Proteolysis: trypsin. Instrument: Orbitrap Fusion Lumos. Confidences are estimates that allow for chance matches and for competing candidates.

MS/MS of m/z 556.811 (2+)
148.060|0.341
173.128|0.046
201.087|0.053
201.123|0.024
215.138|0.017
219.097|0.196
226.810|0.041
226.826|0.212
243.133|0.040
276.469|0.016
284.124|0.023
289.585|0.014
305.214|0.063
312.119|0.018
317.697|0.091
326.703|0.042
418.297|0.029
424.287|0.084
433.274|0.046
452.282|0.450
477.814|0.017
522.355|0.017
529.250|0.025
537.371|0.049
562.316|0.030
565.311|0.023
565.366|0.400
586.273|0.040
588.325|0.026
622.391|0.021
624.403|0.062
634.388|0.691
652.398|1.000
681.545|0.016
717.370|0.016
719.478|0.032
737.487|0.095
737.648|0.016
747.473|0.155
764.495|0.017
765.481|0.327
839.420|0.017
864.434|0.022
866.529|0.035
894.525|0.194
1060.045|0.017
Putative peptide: (+304.21)-FISIEAE, probability 99%
Mods: a TMTpro tag on the N-terminus
Chemical formula: C45[13C]7H82N8[15N]2O16
Theoretical neutral mass: 1111.6086 Da
Explained intensity: 83%
Neutral mass: 1111.607 Da
Labelled peaks: 652.398 [b3] | 634.388 [b3-H2O] | 452.282 [b1] | 565.366 [b2] | 148.060 [y1] | 765.481 [b4] | 219.097 [y2] | 894.525 [b5] | 747.473 [b4-H2O] | 737.487 [a4] | 424.287 [a1] | 305.214 [cleaved tag] | 624.403 [a3] | 201.087 [y2-H2O] | 537.371 [a2] | 173.128 [IS-CO internal] | 243.133 [IE internal] | 866.529 [a5] | 201.123 [IS internal] | 215.138 [IE-CO internal]